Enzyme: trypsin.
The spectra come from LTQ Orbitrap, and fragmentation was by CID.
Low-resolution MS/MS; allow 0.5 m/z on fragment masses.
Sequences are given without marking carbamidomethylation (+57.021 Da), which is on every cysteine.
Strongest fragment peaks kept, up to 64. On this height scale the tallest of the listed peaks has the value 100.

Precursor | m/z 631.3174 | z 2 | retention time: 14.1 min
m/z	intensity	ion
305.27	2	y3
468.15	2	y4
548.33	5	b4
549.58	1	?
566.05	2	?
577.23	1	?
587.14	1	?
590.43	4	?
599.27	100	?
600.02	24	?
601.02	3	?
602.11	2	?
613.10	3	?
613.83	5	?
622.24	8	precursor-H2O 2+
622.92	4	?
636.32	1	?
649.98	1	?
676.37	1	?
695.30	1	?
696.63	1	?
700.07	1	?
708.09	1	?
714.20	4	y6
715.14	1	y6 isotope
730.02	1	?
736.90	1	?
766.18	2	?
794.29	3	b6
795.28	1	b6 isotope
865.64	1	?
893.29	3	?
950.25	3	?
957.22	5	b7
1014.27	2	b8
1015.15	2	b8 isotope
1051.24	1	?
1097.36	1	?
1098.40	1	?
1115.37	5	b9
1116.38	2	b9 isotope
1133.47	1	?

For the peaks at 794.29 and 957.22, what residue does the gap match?
Peak-to-peak difference 162.93; matches tyrosine (Y), residue mass 163.06.

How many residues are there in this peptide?
Its length is 10 residues.

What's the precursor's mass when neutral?
1260.620 Da = 2 × (m/z − 1.00728).

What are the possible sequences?
IYRDM[+15.9949]VYGTK
Estimated probability: 0.99
Competing matches: none found